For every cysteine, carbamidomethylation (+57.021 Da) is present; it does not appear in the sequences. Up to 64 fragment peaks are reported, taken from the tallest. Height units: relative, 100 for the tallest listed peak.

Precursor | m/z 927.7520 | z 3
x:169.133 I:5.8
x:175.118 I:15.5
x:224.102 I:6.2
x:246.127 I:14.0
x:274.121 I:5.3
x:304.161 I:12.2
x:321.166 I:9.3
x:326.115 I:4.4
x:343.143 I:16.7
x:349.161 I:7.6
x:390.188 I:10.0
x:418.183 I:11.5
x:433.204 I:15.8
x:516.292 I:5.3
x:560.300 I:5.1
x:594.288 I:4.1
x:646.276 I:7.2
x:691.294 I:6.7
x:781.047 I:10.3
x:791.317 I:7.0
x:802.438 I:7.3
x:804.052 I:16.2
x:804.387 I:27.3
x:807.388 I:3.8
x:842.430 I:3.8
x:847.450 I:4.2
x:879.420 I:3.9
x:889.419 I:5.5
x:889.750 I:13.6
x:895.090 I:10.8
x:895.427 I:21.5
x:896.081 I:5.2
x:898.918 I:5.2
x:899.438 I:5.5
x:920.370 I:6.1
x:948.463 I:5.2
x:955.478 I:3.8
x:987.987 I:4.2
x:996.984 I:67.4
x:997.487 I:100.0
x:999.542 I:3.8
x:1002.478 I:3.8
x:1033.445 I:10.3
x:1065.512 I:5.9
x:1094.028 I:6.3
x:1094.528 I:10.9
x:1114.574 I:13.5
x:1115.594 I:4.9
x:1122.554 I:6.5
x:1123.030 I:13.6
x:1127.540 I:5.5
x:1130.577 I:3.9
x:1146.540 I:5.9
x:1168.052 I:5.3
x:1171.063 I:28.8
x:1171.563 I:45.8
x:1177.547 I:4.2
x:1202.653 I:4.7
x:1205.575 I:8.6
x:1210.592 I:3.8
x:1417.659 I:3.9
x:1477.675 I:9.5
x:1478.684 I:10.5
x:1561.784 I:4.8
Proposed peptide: CLS[Phospho]PGGHPVYRPAYLLENEDEER
Match confidence: 99%
Molecular formula: C117H178N33O42PS
Monoisotopic mass: 2780.2265 Da
Matched intensity: 67%
Backbone bonds with an ion: 16 of 22
From protein: FAD synthase (Flad1, Q8R123)
Protein positions: 466-488
Taxon: Mus musculus
Residues whose order the peaks leave open: C1-L2, Y10-R11, P12-Y14, N18-D20
Peak annotations: 997.487: y16++ M+1 | 996.984: y16++ | 1171.563: y20++ M+1 | 1171.063: y20++ | 895.427: prec-H3PO4+++ M+1 | 343.143: b3-H3PO4+ | 433.204: y3+ | 175.118: y1+ | 246.127: a2+ | 304.161: y2+ | 1094.528: y18++ M+1 | 895.090: prec-H3PO4+++ | 1478.684: y12+ M+1 | 781.047: y20+++ | 1033.445: y8+ | 1477.675: y12+ | 1205.575: y21-H3PO4++ | 349.161: internal PGGH | 791.317: y6+ | 691.294: b7-H3PO4+ | 1122.554: y19++ | 1094.028: y18++ | 920.370: y7+ | 1146.540: y9+ | 1065.512: y17++ | 274.121: b2+ | 516.292: internal PVYR | 898.918: y14++ | 948.463: y15++ | 987.987: y16-H2O++

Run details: The sample originates from Mus musculus. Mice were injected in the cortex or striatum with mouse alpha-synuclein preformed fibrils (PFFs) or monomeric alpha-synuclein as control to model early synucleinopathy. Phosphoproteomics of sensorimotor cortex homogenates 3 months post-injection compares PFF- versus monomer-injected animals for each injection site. Recorded for this sample: strain: C57; material: sensorimotor cortex homogenate; treatment: alpha-synuclein preformed fibrils; time: 3 months post-injection; extract: phosphopeptide enrichment (PolyMAC). Peptides were generated by digestion with trypsin. Spectra from Orbitrap Fusion Lumos, fragmentation method HCD.